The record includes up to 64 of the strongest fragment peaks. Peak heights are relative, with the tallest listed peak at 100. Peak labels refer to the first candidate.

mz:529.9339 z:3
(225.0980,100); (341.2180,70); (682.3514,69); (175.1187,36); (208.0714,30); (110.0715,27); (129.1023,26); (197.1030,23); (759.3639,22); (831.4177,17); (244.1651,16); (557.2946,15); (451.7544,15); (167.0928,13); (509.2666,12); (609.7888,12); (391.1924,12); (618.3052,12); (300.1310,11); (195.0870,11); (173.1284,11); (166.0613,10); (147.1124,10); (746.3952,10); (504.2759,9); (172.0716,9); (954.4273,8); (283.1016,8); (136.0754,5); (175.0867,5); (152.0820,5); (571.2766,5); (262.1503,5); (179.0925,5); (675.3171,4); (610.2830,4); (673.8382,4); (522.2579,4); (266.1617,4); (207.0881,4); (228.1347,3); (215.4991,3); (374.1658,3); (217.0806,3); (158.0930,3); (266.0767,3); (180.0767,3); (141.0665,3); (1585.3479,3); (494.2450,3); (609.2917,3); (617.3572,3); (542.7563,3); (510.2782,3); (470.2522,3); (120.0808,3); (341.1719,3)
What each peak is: 175.1187 is y1 +R; 391.1924 is y3 +SE; 504.2759 is y4 +I; 617.3572 is y5 +L; 746.3952 is y6 +E; 451.7544 is y7^2 +R; 509.2666 is y8^2 +D; 618.3052 is y9^2 +W[Dioxidation]; 682.3514 is y10^2 +K; 225.0980 is b2 +SH; 542.7563 is b8^2; 158.0930 is y1-NH3; 374.1658 is y3-NH3; 609.2917 is y9-H2O^2; 609.7888 is y9-NH3^2; 673.8382 is y10-NH3^2; 207.0881 is b2-H2O; 197.1030 is a2; 217.0806 is internal SE; 266.1617 is internal HK; 110.0715 is imm. H
Best candidate: SHKW[Dioxidation]DRELISER
Posterior probability: 90%
Formula: C67H106N22O23
Precursor error: -0.2 ppm
Share of listed intensity explained: 50%
Backbone bonds with an ion: 9 of 11
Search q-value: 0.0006
Protein: Hemopexin (HPX, P02790)
Location: 78-89
Organism: Homo sapiens
Neutral mass: 1586.780 Da
Order not fixed by the main ion series: S1-H2, S10-E11

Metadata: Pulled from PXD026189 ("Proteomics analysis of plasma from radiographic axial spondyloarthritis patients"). Sample species: Homo sapiens. Sample details: material: depleted plasma; treatment: adalimumab; clinical group: axial spondyloarthritis, non-responder. The peptides come from proteins digested with trypsin. The peptides were measured on Q Exactive HF.